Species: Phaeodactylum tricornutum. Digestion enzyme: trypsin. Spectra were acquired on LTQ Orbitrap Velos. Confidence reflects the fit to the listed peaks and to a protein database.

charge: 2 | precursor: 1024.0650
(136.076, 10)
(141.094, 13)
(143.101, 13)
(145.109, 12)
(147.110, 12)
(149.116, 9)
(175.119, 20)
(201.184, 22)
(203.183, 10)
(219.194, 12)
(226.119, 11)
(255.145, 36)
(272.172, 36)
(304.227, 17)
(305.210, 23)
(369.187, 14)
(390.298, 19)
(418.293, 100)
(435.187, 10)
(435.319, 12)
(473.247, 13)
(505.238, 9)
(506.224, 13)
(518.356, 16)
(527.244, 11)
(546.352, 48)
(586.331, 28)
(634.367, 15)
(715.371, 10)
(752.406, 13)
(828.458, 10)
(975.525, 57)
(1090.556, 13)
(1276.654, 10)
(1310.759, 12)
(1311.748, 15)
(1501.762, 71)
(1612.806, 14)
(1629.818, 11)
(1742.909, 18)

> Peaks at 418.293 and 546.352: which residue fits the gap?
The observed gap, 128.059, agrees with the residue mass of glutamine (Q), 128.059.

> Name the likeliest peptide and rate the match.
  (itraq8)-LQPQSVDFLEISNPR (confidence 0.99)

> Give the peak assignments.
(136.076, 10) [none]
(141.094, 13) [none]
(143.101, 13) [none]
(145.109, 12) [none]
(147.110, 12) [none]
(149.116, 9) [none]
(175.119, 20) [y1]
(201.184, 22) [none]
(203.183, 10) [none]
(219.194, 12) [none]
(226.119, 11) [internal QP]
(255.145, 36) [y2-NH3]
(272.172, 36) [y2]
(304.227, 17) [none]
(305.210, 23) [whole tag]
(369.187, 14) [y3-NH3]
(390.298, 19) [a1]
(418.293, 100) [b1]
(435.187, 10) [none]
(435.319, 12) [none]
(473.247, 13) [y4]
(505.238, 9) [none]
(506.224, 13) [none]
(518.356, 16) [a2]
(527.244, 11) [internal PQSVD]
(546.352, 48) [b2]
(586.331, 28) [y5]
(634.367, 15) [none]
(715.371, 10) [y6]
(752.406, 13) [none]
(828.458, 10) [y7]
(975.525, 57) [y8]
(1090.556, 13) [y9]
(1276.654, 10) [y11]
(1310.759, 12) [none]
(1311.748, 15) [none]
(1501.762, 71) [y13]
(1612.806, 14) [y14-NH3]
(1629.818, 11) [y14]
(1742.909, 18) [none]

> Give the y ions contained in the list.
y1, y2, y4, y5, y6, y7, y8, y9, y11, y13 and y14.

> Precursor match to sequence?
The calculated m/z comes out at 1024.0599, for an error of +5.0 ppm.

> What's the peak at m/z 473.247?
At m/z 473.247: y4, corresponding to the last 4 residues (SNPR), charge 1+.